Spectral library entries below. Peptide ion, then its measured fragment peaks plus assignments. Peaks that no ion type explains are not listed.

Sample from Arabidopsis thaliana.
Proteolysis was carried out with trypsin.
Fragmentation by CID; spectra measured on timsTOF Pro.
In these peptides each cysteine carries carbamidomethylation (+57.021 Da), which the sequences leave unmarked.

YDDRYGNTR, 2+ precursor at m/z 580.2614
447.237 = 0.09 y4; 749.377 = 0.06 y6-NH3; 766.404 = 0.22 y6
864.408 = 0.15 y7-NH3; 881.435 = 1.00 y7; 979.437 = 0.11 y8-NH3
985.415 = 0.06 b8
Reliability: 99%

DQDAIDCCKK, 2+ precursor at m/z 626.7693
359.123 = 0.70 b3; 413.135 = 0.16 b4-NH3; 435.247 = 0.24 y3
505.229 = 0.26 y8++; 569.260 = 0.32 y9++; 595.270 = 0.66 y4
693.282 = 0.14 y5-NH3; 710.305 = 0.41 y5; 823.384 = 0.55 y6
1119.491 = 1.00 y9-H2O
Reliability: 99%

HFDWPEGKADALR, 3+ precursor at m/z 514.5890
359.244 = 0.10 y3; 469.760 = 0.17 y9-H2O++; 474.264 = 0.45 y4
545.308 = 0.39 y5; 586.252 = 0.94 b4; 598.289 = 0.09 internal PEGKAD
713.395 = 0.10 y7-NH3; 730.425 = 1.00 y7; 859.469 = 0.12 y8
956.536 = 0.22 y9
Reliability: 99%